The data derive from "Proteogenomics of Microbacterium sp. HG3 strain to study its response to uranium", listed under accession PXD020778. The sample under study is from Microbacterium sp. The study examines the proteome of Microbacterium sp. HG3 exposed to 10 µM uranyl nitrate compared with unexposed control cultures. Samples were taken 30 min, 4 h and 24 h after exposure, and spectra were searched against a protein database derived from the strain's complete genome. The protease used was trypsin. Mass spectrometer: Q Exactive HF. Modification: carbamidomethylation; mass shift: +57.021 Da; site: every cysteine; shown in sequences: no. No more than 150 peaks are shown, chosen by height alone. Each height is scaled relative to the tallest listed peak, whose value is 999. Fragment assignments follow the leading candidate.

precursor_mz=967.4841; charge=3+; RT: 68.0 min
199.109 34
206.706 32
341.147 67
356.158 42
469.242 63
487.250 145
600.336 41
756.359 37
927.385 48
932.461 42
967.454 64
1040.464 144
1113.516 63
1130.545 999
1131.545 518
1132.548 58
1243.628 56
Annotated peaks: 756.36 = y6; 1130.55 = b22++
Top hit: IMPGIENAREQGIDAQGPVPADTAFFR
Match confidence: 60%
Close rivals: none of these 40%
Precursor neutral mass: 2899.430 Da